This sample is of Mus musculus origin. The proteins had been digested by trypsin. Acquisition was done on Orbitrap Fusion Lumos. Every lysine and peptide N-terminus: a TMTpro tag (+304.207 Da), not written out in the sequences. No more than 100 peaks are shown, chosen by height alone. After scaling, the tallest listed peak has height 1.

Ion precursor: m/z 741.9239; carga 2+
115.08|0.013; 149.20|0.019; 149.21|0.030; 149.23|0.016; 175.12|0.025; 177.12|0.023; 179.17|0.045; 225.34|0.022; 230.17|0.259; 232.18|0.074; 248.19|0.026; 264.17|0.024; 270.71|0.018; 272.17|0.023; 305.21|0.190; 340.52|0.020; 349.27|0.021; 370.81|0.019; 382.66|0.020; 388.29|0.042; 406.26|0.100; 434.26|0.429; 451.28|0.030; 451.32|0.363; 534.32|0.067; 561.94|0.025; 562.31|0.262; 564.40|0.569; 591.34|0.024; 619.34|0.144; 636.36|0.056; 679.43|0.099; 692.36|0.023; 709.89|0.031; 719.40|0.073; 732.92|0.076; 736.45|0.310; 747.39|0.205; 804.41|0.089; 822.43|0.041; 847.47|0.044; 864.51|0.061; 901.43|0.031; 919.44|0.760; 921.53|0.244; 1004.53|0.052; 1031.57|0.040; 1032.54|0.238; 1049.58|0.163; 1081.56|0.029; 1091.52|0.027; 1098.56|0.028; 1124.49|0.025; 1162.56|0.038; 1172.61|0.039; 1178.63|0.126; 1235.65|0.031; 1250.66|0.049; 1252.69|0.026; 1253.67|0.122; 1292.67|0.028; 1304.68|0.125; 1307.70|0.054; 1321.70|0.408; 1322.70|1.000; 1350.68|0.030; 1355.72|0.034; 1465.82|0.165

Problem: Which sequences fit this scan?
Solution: EQGQGDLK
Probability correct: 0.99
Close rivals: nothing close

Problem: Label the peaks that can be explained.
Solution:
mz,ion
305.21,cleaved tag
406.26,a1
434.26,b1
451.32,y1
534.32,a2
562.31,b2
564.40,y2
591.34,a3
619.34,b3
679.43,y3
719.40,a4
732.92,prec-H2O(2+)
736.45,y4
747.39,b4
804.41,b5
847.47,y5-NH3
864.51,y5
901.43,b6-H2O
919.44,b6
921.53,y6
1049.58,y7

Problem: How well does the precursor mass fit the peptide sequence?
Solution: The m/z should be 741.9240 in theory, so the error is -0.2 ppm.